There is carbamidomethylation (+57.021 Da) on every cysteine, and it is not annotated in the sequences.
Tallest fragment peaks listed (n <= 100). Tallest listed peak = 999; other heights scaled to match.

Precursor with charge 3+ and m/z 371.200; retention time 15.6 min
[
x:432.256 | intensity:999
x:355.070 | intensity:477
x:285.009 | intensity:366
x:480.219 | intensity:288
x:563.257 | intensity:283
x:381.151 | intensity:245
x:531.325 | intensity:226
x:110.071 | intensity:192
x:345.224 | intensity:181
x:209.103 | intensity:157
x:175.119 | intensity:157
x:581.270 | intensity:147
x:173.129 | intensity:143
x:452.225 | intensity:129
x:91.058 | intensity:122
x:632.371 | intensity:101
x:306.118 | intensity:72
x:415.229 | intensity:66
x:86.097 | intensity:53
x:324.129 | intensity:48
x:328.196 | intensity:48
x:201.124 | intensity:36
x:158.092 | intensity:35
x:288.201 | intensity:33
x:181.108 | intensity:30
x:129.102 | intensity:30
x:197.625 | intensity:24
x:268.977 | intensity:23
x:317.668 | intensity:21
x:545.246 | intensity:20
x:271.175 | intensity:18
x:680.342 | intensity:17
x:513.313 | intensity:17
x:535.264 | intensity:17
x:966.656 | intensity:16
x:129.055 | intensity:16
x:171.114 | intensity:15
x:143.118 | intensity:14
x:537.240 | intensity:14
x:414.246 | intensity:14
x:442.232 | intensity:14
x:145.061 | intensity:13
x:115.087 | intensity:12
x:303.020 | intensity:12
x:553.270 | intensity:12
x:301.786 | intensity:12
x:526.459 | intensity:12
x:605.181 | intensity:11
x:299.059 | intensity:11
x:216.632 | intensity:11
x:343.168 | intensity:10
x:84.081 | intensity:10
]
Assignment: HADGVTVSGLR
Probability correct: 99%
Calculated mass: 1110.5782 Da | Share of listed intensity explained: 75% | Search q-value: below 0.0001 | Protein match: 3'(2'),5'-bisphosphate nucleotidase (SMACR_04112, A0A8S8ZIN2) | Species: Sordaria macrospora | Measured neutral mass: 1110.578 Da | Residues whose order the peaks leave open: H1-A2
Identified fragments:
mz,ion
86.097,Imm-L/I
110.071,Imm-H
143.118,internal GL-28
145.061,internal SG
158.092,y1-17
171.114,internal GL
173.129,internal VT-28
175.119,y1
181.108,a2
201.124,internal VT
209.103,b2
216.632,y4^2
271.175,y2-17
288.201,y2
306.118,b3-18
324.129,b3
328.196,y3-17
345.224,y3
381.151,b4
414.246,y4-18
415.229,y4-17
432.256,y4
452.225,a5
480.219,b5
513.313,y5-18
531.325,y5
553.270,a6
563.257,b6-18
581.270,b6
632.371,y6
680.342,b7

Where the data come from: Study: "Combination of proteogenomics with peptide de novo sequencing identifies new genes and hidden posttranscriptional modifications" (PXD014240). Sample source (organism): Sordaria macrospora. Recorded for this sample: strain: R19027 (wild type); genotype: wild type; genome: PRJNA391581; material: mycelium; time: 7 days; medium: BMM liquid medium; method: trypsin digestion, pH 8. Proteins were subjected to digestion with trypsin.